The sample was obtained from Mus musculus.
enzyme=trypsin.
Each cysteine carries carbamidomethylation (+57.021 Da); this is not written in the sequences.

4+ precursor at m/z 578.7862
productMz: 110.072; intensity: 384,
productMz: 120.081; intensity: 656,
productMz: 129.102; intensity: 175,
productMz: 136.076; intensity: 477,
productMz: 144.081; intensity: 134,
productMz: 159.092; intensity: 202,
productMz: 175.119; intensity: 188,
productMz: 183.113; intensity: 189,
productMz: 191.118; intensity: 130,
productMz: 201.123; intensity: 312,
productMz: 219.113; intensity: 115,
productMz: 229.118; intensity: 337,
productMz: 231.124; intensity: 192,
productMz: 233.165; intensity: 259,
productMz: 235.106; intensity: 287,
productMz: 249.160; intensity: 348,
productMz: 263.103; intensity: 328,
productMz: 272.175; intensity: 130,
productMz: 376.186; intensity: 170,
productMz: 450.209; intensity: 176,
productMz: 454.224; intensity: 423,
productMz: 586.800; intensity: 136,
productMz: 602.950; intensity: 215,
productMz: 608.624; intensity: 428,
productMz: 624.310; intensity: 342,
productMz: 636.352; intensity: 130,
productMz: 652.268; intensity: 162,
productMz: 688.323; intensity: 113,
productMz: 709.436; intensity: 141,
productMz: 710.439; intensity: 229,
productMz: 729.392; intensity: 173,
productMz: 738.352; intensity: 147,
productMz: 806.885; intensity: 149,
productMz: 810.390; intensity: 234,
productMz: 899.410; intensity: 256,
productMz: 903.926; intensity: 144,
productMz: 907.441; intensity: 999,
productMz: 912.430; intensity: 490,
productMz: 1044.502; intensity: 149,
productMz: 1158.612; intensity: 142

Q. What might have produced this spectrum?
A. IDFIPNHTSDKHPWFQSSR
Confidence: 0.99

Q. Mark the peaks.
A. 110.072 -> immonium H; 120.081 -> immonium F; 159.092 -> immonium W; 175.119 -> y1; 201.123 -> a2; 229.118 -> b2; 235.106 -> int. DF-CO; 263.103 -> int. DF; 376.186 -> b3; 450.209 -> int. PNHT; 454.224 -> y7²⁺; 586.800 -> y9²⁺; 608.624 -> y15³⁺; 624.310 -> y5; 652.268 -> int. PNHTSD; 738.352 -> y12²⁺; 806.885 -> y13²⁺; 810.390 -> y6; 903.926 -> y15-NH3²⁺; 907.441 -> y7; 912.430 -> y15²⁺; 1044.502 -> y8

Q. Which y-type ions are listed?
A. y1, y5, y6, y7, y8, y9, y12, y13 and y15.